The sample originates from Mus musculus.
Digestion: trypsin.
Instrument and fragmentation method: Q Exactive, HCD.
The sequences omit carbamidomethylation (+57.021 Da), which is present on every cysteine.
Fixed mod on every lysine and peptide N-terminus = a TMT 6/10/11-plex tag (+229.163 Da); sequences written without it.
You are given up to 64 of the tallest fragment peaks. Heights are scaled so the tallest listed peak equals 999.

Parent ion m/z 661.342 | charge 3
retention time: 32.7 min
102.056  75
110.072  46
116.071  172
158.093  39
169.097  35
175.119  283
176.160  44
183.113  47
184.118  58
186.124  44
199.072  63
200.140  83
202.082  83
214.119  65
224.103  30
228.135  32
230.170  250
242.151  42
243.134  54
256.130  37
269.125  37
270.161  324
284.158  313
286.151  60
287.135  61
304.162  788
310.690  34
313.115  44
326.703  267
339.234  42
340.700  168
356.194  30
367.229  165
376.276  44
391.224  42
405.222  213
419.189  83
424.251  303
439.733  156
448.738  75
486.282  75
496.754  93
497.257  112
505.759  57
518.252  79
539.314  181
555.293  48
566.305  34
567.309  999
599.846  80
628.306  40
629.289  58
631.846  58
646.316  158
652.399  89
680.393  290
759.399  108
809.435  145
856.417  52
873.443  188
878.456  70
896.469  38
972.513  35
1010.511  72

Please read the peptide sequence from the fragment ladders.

The neutral mass is 1981.004 Da for the 3+ precursor at m/z 661.342.

y ions in order from the C-terminus, measured from water plus a proton (19.018):
y1 175.119: +156.101 = R
y2 304.162: +129.043 = E
y3 419.189: +115.027 = D
y4 518.252: +99.063 = V
y5 646.316: +128.064 = Q
y6 759.399: +113.083 = L/I
y7 873.443: +114.044 = N
y8 972.513: +99.070 = V
How far from the last y ion to MH+? 1009.50 = a stretch that the mass alone does not identify

b series, N-terminal residue first, counted from a proton (1.007):
b1 367.229: +366.222 = H with the terminal +229.16
b2 424.251: +57.022 = G
b3 567.309: +143.058 = E(+14.02)
b4 680.393: +113.084 = L/I
b5 809.435: +129.042 = E
b6 896.469: +87.034 = S
b7 1010.511: +114.042 = N

The matching peptide is HGE[Methyl]IESNVNLQVDER; 1981.007 Da is its calculated mass. Telling L from I takes more than these masses.

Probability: 90%
Ion assignments: imm. E at 102.06 | imm. H at 110.07 | y1-17 at 158.09 | y1 at 175.12 | b1^2 at 184.12 | int(NV-28) at 186.12 | int(NL-28) at 200.14 | int(SN) at 202.08 | int(NV) at 214.12 | int(NL) at 228.14 | whole tag at 230.17 | int(LQ) at 242.15 | int(IE) at 243.13 | b3^2 at 284.16 | y2-18 at 286.15 | y2-17 at 287.14 | y2 at 304.16 | a1 at 339.23 | b4^2 at 340.70 | int(NLQ) at 356.19 | b1 at 367.23 | b5^2 at 405.22 | y3 at 419.19 | b2 at 424.25 | b6-18^2 at 439.73 | b6^2 at 448.74 | b7-18^2 at 496.75 | b7-18^2+i at 497.26 | b7^2 at 505.76 | y4 at 518.25 | a3 at 539.31 | b8^2 at 555.29 | b3 at 567.31 | y5-18 at 628.31 | y5-17 at 629.29 | y5 at 646.32 | a4 at 652.40 | b4 at 680.39 | y6 at 759.40 | b5 at 809.44 | y7-17 at 856.42 | y7 at 873.44 | b6-18 at 878.46 | b6 at 896.47 | y8 at 972.51 | b7 at 1010.51